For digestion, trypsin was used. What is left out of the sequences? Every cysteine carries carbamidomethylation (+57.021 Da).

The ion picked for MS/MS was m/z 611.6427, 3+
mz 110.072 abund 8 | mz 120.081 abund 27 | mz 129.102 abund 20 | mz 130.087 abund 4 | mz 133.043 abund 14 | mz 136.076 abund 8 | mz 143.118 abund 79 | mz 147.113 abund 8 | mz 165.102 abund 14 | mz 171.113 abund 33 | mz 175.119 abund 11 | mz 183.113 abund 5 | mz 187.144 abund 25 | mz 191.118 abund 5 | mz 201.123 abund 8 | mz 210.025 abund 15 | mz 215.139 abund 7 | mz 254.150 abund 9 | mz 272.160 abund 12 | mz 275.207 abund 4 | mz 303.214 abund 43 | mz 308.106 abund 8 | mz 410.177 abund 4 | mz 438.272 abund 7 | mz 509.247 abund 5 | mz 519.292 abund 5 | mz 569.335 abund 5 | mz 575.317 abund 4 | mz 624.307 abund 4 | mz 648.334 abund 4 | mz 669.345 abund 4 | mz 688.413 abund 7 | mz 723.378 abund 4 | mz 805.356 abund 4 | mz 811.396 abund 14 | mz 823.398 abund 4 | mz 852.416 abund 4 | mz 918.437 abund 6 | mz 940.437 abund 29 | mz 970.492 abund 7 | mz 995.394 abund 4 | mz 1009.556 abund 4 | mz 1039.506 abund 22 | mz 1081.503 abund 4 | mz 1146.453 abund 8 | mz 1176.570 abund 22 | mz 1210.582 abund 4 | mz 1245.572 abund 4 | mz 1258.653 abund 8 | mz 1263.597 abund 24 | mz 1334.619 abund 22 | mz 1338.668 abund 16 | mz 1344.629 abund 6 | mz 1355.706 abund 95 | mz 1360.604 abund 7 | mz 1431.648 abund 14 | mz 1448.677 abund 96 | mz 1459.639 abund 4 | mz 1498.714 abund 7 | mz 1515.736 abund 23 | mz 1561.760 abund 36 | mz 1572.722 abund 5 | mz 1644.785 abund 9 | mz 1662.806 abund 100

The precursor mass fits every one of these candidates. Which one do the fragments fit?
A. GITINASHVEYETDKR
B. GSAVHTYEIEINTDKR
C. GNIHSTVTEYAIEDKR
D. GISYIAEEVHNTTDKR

(A)
A count of matched b and y ions gives 14 for A, 3 for B, 3 for C and 6 for D.

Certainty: 99%
Labelled peaks: y14 = 1662.81 | y12 = 1448.68 | a2 = 143.12 | y2 = 303.21 | y13 = 1561.76 | b2 = 171.11 | y7 = 940.44 | internal IT-CO = 187.14 | y10 = 1263.60 | y8 = 1039.51 | y9 = 1176.57 | y12-NH3 = 1431.65 | y6 = 811.40 | b3 = 272.16 | y1 = 175.12 | y14-H2O = 1644.79 | b3-H2O = 254.15 | immonium H = 110.07 | immonium Y = 136.08 | internal IT = 215.14 | y4 = 519.29 | y5 = 648.33 | y14-NH3++ = 823.40 | internal NASH = 410.18